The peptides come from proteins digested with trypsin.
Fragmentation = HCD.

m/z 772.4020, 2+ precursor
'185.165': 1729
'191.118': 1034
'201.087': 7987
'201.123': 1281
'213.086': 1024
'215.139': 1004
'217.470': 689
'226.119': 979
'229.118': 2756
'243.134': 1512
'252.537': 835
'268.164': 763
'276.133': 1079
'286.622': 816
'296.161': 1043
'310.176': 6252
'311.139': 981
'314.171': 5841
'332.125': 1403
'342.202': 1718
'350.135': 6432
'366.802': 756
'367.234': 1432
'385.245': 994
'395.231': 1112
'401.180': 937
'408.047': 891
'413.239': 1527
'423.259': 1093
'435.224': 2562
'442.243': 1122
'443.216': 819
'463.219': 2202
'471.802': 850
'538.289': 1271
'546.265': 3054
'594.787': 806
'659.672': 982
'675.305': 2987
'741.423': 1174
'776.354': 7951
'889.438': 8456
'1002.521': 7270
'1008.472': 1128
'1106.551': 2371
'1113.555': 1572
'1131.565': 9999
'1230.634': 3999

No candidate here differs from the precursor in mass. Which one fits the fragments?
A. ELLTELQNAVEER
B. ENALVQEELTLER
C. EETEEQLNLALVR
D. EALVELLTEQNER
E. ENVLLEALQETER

Best fit: D

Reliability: almost certain, 99%
Assigned peaks: 201.087 b2, 201.123 internal-VE-CO, 215.139 internal-LT, 229.118 internal-VE, 243.134 internal-EL, 296.161 b3-H2O, 314.171 b3, 342.202 internal-LVE, 385.245 a4, 395.231 b4-H2O, 401.180 y3-NH3, 413.239 b4, 546.265 y4, 675.305 y5, 776.354 y6, 889.438 y7, 1002.521 y8, 1113.555 y9-H2O, 1131.565 y9, 1230.634 y10